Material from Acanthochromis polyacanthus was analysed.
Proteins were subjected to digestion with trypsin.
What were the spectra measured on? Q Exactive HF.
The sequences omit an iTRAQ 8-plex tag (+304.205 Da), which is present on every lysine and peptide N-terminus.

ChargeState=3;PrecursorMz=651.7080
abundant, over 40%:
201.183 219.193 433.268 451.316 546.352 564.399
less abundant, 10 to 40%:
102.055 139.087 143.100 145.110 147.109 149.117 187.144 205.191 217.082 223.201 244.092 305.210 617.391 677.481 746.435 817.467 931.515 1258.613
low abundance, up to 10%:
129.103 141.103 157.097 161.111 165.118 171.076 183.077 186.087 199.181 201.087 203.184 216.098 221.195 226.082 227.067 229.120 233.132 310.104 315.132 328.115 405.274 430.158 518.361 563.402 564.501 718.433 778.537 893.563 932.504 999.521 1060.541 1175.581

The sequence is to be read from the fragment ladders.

The 3+ precursor at m/z 651.7080 corresponds to a neutral mass of 1952.102 Da.

y series (read from the C-terminus; start 19.018, water plus a proton):
y1 451.316: +432.298 = K(+304.21)
y2 564.399: +113.083 = L/I
y3 677.481: +113.082 = L/I
y4 778.537: +101.056 = T
y5 893.563: +115.026 = D
Last y ion to whole peptide (MH+): 1059.55 = a stretch that the mass alone does not identify

b ions, from the N-terminus, starting at a proton (1.007):
b1 433.268: +432.261 = Q with the terminal +304.21
b2 546.352: +113.084 = L/I
b3 617.391: +71.039 = A
b4 746.435: +129.044 = E
b5 817.467: +71.032 = A
b6 931.515: +114.048 = N
b7 1060.541: +129.026 = E
b8 1175.581: +115.040 = D

The spectrum matches QLAEANEDTILK, whose calculated mass is 1952.104 Da. These steps cannot tell L from I.

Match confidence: 0.99
Peak annotations:
  102.06 immonium E
  183.08 AE-H2O internal
  186.09 AN internal
  201.09 AE internal
  216.10 NE-CO internal
  217.08 DT internal
  226.08 NE-H2O internal
  244.09 NE internal
  305.21 whole tag
  405.27 a1
  430.16 ANED internal
  433.27 b1
  451.32 y1
  518.36 a2
  546.35 b2
  564.40 y2
  617.39 b3
  677.48 y3
  718.43 a4
  746.44 b4
  778.54 y4
  817.47 b5
  893.56 y5
  931.52 b6
  1060.54 b7
  1175.58 b8
  1258.61 b9-H2O